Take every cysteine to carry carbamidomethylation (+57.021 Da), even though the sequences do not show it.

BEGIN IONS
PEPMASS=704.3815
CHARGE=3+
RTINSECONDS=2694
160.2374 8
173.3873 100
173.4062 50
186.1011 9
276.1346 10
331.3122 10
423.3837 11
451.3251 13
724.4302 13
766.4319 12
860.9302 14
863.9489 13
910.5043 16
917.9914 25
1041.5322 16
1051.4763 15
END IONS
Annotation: nothing assigned
Putative IDs: no peptide assigned
Precursor neutral mass: 2110.123 Da

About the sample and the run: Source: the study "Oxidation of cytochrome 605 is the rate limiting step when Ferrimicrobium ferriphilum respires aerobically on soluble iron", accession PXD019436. The sample originates from Ferrimicrobium acidiphilum DSM 19497. The study asks which respiratory proteins let the acidophilic actinobacterium Ferrimicrobium acidiphilum oxidise extracellular ferrous iron, combining in situ absorbance kinetics on intact cells with genomic and proteomic analysis. For the proteome, a single cell pellet was digested and fractionated offline into 12 fractions, each analysed by LC-MS/MS. The sample: run type: fraction series; strain: DSM 19497; material: cells; fraction: basic reverse phase fraction 07. Digest: trypsin. Spectra from Orbitrap Fusion, fragmentation method HCD.